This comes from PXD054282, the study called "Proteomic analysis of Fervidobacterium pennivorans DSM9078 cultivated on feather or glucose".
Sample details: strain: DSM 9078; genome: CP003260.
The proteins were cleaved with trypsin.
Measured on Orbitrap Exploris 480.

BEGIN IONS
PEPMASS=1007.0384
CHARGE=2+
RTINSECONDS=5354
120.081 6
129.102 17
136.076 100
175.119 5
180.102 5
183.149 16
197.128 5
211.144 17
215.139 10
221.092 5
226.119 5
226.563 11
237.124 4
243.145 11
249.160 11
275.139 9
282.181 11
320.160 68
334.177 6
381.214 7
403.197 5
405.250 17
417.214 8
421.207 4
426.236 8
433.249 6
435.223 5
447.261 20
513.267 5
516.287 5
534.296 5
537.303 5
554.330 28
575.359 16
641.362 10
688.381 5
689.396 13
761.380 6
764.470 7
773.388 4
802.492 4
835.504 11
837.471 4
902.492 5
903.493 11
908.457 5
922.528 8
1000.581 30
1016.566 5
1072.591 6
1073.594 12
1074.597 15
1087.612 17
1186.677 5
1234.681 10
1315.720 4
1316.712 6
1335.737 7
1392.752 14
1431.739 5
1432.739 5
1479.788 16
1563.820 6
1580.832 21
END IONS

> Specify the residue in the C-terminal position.
F, phenylalanine.

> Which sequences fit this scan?
VGYITSGTFSPTLNKPIAF - almost certain

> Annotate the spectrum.
y2 = 237.124, y4 = 447.261, y5 = 575.359, y6 = 689.396, y7 = 802.492, y9 = 1000.581, y10 = 1087.612, y11 = 1234.681, y12 = 1335.737, y13 = 1392.752, y14 = 1479.788, y15 = 1580.832, b3 = 320.160, b4 = 433.249, b5 = 534.296, y15-NH3 = 1563.820, b5-H2O = 516.287, b8-H2O = 761.380, b9-H2O = 908.457, a2 = 129.102, a4 = 405.250, int(PI-CO) = 183.149, int(IT-H2O) = 197.128, int(PI) = 211.144, int(IT) = 215.139, int(GY) = 221.092, int(NK) = 243.145, int(PIA) = 282.181, int(GYI) = 334.177, int(PTLN) = 426.236, int(GYIT) = 435.223, int(PTLNK) = 554.330, imm(F) = 120.081, imm(Y) = 136.076